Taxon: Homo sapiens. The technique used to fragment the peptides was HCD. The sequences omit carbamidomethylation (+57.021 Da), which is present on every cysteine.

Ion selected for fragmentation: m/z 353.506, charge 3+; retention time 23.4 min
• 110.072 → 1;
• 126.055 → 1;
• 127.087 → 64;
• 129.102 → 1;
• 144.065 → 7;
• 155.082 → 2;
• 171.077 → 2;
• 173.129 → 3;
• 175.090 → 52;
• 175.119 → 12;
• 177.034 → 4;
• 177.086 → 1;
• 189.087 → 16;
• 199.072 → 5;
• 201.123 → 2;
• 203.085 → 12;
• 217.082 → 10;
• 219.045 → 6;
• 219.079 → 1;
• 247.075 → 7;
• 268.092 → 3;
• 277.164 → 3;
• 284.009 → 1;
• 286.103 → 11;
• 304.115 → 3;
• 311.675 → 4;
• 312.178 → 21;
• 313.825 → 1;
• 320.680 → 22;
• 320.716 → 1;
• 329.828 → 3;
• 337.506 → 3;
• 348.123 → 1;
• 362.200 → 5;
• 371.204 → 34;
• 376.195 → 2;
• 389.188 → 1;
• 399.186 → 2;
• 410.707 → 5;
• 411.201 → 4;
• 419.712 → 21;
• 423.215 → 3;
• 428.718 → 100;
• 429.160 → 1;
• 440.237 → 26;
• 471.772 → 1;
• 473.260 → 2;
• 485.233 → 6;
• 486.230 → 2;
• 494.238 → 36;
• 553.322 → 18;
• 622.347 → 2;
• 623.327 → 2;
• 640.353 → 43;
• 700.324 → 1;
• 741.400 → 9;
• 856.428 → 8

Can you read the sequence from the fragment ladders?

Precursor (3+) at m/z 353.506: neutral mass 1057.496 Da.

For the y series, read from the C-terminus and start from water plus a proton (19.018):
y1 175.119: +156.101 = R
y2 312.178: +137.059 = H
y3 440.237: +128.059 = Q
y4 553.322: +113.085 = L/I
y5 640.353: +87.031 = S
y6 741.400: +101.047 = T
y7 856.428: +115.028 = D
The last y ion falls 202.08 short of MH+, which corresponds to a gap that fits A + M, or D + S, or T + T (order open)

Together the steps give <202.08>DTSLQHR, with each open stretch written as its mass. Read L as L or I.

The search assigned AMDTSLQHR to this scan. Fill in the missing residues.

Gap 202.08 -> AM (202.078)
Calculated mass 1057.497 Da; observed 1057.496 Da.

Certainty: firm, 99%
Peak identities:
imm. H	110.072
int TS-H2O	171.077
int SL-CO	173.129
a2	175.090
y1	175.119
int TS	189.087
int DT-H2O	199.072
int SL	201.123
b2	203.085
int DT	217.082
int MD-CO	219.079
int MD	247.075
y4(2+)	277.164
int DTS-H2O	286.103
int DTS	304.115
y5-H2O(2+)	311.675
y2	312.178
y5(2+)	320.680
y8(3+)	329.828
int MDT	348.123
y6-H2O(2+)	362.200
y6(2+)	371.204
y7-H2O(2+)	419.712
y7(2+)	428.718
y3	440.237
y8-H2O(2+)	485.233
y8(2+)	494.238
y4	553.322
y5-H2O	622.347
y5-NH3	623.327
y5	640.353
y6	741.400
y7	856.428